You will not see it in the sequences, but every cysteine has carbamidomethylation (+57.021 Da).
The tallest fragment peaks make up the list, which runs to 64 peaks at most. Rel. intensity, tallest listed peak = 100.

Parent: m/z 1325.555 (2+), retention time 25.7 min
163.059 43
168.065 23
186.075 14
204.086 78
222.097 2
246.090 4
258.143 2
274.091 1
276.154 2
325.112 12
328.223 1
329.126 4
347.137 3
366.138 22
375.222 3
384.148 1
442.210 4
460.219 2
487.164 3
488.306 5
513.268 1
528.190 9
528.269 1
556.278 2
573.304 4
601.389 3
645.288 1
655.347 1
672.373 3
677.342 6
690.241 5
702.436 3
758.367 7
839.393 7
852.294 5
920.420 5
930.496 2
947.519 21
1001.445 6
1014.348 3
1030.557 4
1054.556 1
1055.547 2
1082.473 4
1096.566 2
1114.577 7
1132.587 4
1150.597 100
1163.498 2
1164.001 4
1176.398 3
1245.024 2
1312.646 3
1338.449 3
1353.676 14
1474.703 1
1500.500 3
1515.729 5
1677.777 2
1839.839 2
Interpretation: N(HexNAc2Hex8)MTLLVEK
Confidence in the match: probable
Could also be: -
Neutral mass: 2649.095 Da
Residues whose order the peaks leave open: N1-M2, E7-K8
Interpreted peaks: HexNAc-2H2O 168.065, HexNAc-H2O 186.075, HexNAc 204.086, b2 246.090, y2-H2O 258.143, y2 276.154, internal-TLL 328.223, b3-H2O 329.126, b3 347.137, HexHexNAc 366.138, y3 375.222, b4-H2O 442.210, b4 460.219, y4 488.306, Hex2HexNAc 528.190, b5-NH3 556.278, b5 573.304, y5 601.389, b6-NH3 655.347, b6 672.373, Y2++ 677.342, y6 702.436, Y3++ 758.367, Y4++ 839.393, Y5++ 920.420, Y0 947.519, Y1 1150.597, Y2 1353.676, Y3 1515.729, Y4 1677.777, Y5 1839.839

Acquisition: The proteins were cleaved with trypsin. Peptides were fragmented with HCD.